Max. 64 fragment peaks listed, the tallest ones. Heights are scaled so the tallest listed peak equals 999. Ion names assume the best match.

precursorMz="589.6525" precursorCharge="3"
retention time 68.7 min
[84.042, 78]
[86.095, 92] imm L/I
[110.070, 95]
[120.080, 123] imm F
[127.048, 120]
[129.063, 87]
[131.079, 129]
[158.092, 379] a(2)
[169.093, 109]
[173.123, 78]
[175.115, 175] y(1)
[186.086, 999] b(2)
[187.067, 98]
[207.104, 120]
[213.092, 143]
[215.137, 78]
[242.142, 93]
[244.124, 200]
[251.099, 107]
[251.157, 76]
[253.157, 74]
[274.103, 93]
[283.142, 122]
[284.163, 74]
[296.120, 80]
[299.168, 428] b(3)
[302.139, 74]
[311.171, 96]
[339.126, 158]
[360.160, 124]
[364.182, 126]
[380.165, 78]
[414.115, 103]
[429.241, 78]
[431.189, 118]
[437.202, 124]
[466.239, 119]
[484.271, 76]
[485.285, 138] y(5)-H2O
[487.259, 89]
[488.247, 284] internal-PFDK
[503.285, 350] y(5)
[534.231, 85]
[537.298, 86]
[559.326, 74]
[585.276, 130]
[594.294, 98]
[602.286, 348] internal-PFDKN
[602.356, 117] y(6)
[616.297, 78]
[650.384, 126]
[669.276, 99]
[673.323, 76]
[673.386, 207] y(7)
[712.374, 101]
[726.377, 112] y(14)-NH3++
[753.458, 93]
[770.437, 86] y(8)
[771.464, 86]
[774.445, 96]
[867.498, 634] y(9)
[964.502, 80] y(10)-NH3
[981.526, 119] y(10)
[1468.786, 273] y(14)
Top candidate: NAIPFDKNPPAVASGIR
Assignment confidence: 0.90
Not ruled out: none found
Modified residues: none
Error: -6.7 ppm
Share of listed intensity explained: 52%
Backbone bonds with an ion: 9 of 16
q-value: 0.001
Order not shown by the fragments: N1-A2, P4-K7, A13-I16

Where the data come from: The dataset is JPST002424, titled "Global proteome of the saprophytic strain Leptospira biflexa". Sample details: organism: Leptospira biflexa; strain: serovar Patoc strain Patoc 1 (Paris); fraction: gel section 5. Digestion protease: trypsin. MS instrument: Q Exactive.